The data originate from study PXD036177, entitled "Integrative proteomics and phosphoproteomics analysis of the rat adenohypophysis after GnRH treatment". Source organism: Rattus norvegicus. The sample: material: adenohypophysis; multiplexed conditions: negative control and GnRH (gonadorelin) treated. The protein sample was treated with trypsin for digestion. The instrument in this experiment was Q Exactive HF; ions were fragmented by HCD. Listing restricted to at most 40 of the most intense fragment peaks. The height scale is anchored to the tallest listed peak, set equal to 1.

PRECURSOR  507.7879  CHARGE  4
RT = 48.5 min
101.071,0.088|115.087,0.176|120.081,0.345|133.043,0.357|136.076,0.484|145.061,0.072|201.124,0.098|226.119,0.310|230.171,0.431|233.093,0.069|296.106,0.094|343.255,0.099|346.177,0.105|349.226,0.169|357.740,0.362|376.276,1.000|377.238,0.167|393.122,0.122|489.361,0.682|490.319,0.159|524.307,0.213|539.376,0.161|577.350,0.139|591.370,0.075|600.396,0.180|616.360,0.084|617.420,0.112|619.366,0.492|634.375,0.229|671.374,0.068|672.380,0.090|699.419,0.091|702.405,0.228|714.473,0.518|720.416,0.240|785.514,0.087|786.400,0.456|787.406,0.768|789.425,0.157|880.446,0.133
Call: [+229.1629]-FELTC[+57.0215]YSLAPQIK[+229.1629] (0.98)
Calculated monoisotopic mass: 2027.1167 Da; Precursor mass error: +2.8 ppm; Explained intensity: 66%; Protein match: Argininosuccinate synthase (Ass1, P09034); Location: 128-140
Marked peaks:
Imm-Q 101.071
Imm-F 120.081
Imm-C(cam) 133.043
Imm-Y 136.076
int SL 201.124
int PQ 226.119
tag ion 230.171
y4-NH3(2+) 349.226
y4(2+) 357.740
y1 376.276
b1 377.238
y2 489.361
a3 591.370
y3-NH3 600.396
y3 617.420
b3 619.366
b4-H2O 702.405
y4 714.473
b4 720.416
y5 785.514
b5 880.446
Probably mixed in: [+229.1629]-FFFDVGSNK[+229.1629] (3+), giving y2 490.319, b2 524.307, y3 577.350, y4 634.375, b3 671.374, b4 786.400